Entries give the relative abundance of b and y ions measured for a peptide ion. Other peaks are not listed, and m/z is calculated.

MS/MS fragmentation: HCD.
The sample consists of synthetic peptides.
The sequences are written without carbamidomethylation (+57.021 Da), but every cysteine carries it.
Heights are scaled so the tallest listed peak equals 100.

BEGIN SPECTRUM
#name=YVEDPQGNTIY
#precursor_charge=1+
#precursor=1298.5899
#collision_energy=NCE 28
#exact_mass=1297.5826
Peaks
263.139 -- 10 = b2+
295.165 -- 1 = y2+
392.182 -- 3 = b3+
507.209 -- 23 = b4+
567.277 -- 4 = y5+
604.261 -- 5 = b5+
695.336 -- 3 = y6+
732.320 -- 28 = b6+
789.341 -- 21 = b7+
792.389 -- 100 = y7+
903.384 -- 25 = b8+
907.416 -- 11 = y8+
1004.432 -- 30 = b9+
1036.458 -- 4 = y9+
1117.516 -- 22 = b10+
END SPECTRUM

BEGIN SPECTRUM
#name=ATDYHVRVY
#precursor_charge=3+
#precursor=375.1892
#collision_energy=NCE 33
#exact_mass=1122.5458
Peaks
173.092 -- 5 = b2+
182.081 -- 16 = y1+
281.150 -- 4 = y2+
337.193 -- 88 = y5++
418.724 -- 23 = y6++
437.251 -- 35 = y3+
476.238 -- 8 = y7++
526.762 -- 7 = y8++
536.319 -- 100 = y4+
673.378 -- 69 = y5+
836.441 -- 26 = y6+
951.468 -- 7 = y7+
END SPECTRUM

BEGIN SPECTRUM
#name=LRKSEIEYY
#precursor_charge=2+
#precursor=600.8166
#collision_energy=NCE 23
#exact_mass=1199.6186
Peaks
182.081 -- 12 = y1+
270.192 -- 2 = b2+
345.145 -- 34 = y2+
364.227 -- 2 = b6++
428.748 -- 11 = b7++
474.187 -- 2 = y3+
510.280 -- 100 = b8++
614.362 -- 6 = b5+
727.446 -- 15 = b6+
856.489 -- 44 = b7+
931.441 -- 1 = y7+
1019.552 -- 9 = b8+
END SPECTRUM

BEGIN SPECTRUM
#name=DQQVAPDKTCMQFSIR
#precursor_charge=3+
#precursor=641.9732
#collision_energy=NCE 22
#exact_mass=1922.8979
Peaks
175.119 -- 4 = y1+
244.093 -- 22 = b2+
372.151 -- 27 = b3+
375.235 -- 2 = y3+
471.220 -- 24 = b4+
522.303 -- 6 = y4+
542.257 -- 12 = b5+
585.792 -- 5 = y9++
650.362 -- 5 = y5+
691.831 -- 70 = y11++
727.350 -- 100 = y12++
776.884 -- 49 = y13++
781.403 -- 4 = y6+
840.913 -- 45 = y14++
941.433 -- 2 = y7+
END SPECTRUM